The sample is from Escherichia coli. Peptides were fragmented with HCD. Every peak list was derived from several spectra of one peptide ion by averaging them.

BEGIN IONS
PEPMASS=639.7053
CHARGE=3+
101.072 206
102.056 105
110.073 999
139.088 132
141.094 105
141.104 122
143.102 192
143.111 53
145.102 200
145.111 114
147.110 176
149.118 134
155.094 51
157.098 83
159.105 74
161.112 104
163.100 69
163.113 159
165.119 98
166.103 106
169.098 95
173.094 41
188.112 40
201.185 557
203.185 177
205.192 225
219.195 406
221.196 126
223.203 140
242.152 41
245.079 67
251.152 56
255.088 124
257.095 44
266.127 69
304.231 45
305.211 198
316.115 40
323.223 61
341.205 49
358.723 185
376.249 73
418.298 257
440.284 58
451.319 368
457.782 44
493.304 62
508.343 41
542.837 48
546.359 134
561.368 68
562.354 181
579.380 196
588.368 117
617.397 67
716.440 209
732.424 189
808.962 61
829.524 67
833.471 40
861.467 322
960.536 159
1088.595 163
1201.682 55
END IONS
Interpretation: (+304.21)-LQADEVQLHQK(+304.21) (near certain, 99%)
Mods: an iTRAQ 8-plex tag on the N-terminus and an iTRAQ 8-plex tag on K11
Molecular formula: C70[13C]14H141N23[15N]2O25
Explained intensity: 46%
Species: Escherichia coli
Peak labels: 101.07: imm(Q), 102.06: imm(E), 110.07: imm(H), 305.21: whole tag, 316.12: int. ADE, 358.72: y3^2+, 418.30: b1, 451.32: y1, 546.36: b2, 561.37: y2-18, 562.35: y2-17, 579.38: y2, 617.40: b3, 716.44: y3, 732.42: b4, 829.52: y4, 833.47: a5, 861.47: b5, 960.54: b6, 1088.60: b7, 1201.68: b8